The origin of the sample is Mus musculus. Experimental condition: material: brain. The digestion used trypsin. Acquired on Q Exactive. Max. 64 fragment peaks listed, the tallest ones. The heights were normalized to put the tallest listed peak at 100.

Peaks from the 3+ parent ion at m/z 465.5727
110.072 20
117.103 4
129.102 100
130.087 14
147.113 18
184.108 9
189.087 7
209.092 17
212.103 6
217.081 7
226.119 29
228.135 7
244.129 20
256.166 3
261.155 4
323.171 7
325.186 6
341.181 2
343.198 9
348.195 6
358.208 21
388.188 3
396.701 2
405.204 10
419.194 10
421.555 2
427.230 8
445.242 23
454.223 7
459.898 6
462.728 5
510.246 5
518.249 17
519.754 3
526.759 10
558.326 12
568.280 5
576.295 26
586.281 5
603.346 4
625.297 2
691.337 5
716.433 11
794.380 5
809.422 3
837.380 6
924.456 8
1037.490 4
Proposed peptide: DKVQDNHLSPNK
Assignment confidence: 99%
Modified residues: none; Error: +0.9 ppm; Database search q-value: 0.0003; Species: Mus musculus; Measured neutral mass: 1393.696 Da; Order taken from the database: D1-K2
Interpreted peaks: 110.072: imm. H | 129.102: y1-18 | 130.087: y1-17 | 147.113: y1 | 184.108: internal PN-28 | 212.103: internal PN | 226.119: b2-18 | 228.135: internal VQ | 244.129: b2 | 261.155: y2 | 325.186: b3-18 | 341.181: y3-17 | 343.198: b3 | 348.195: y6^2 | 358.208: y3 | 396.701: y7-17^2 | 419.194: b7^2 | 427.230: y4-18 | 445.242: y4 | 454.223: b4-17 | 459.898: parent-17^3 | 462.728: y8^2 | 510.246: b9-18^2 | 518.249: y9-17^2 | 526.759: y9^2 | 558.326: y5 | 568.280: b5-18 | 576.295: y10^2 | 586.281: b5 | 809.422: y7 | 837.380: b7 | 924.456: y8 | 1037.490: b9